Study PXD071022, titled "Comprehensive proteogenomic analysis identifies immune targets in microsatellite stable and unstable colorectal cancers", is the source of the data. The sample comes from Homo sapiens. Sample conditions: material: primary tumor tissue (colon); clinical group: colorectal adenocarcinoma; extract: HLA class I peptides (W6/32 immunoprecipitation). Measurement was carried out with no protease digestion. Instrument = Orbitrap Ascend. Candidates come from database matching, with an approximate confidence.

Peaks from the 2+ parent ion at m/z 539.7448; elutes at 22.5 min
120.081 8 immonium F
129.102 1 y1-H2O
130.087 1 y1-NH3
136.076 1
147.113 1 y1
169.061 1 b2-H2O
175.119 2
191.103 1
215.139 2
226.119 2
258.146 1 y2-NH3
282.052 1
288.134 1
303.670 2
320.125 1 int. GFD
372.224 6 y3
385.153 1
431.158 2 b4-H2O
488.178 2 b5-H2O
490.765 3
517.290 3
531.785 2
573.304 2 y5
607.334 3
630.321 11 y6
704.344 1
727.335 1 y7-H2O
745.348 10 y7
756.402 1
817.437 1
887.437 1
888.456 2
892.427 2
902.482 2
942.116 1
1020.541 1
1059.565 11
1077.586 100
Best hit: EGFDGSNPQK, probability 99%
Modified residues: none
Monoisotopic mass: 1077.4727 Da
Mass error: +2.2 ppm
Bonds covered: 5 of 9
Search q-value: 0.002
Protein match: Elongator complex protein 4 (ELP4, Q96EB1)
Organism: Homo sapiens
Observed mass: 1077.475 Da
Order not fixed by the main ion series: E1-F3, S6-N7, P8-Q9